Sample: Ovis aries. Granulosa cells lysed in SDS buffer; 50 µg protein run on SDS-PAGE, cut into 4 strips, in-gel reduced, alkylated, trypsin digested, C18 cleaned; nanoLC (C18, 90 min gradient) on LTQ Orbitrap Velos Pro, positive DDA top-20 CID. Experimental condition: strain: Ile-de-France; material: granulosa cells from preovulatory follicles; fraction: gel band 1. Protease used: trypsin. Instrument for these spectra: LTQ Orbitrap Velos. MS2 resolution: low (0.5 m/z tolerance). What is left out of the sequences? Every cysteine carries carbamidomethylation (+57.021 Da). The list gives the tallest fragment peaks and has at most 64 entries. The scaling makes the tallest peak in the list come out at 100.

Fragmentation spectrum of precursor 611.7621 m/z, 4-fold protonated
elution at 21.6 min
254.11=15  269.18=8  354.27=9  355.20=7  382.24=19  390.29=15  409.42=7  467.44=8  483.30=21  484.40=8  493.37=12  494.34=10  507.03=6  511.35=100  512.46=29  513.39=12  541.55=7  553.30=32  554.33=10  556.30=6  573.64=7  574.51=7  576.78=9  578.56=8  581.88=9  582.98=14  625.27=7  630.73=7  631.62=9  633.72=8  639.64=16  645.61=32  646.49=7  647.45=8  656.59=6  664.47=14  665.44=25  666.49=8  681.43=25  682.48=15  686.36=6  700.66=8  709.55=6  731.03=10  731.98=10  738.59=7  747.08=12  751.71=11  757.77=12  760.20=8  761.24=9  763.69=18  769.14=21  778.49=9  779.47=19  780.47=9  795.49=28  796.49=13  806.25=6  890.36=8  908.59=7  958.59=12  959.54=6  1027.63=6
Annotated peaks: -
Top candidate: no peptide assigned
Observed mass: 2443.019 Da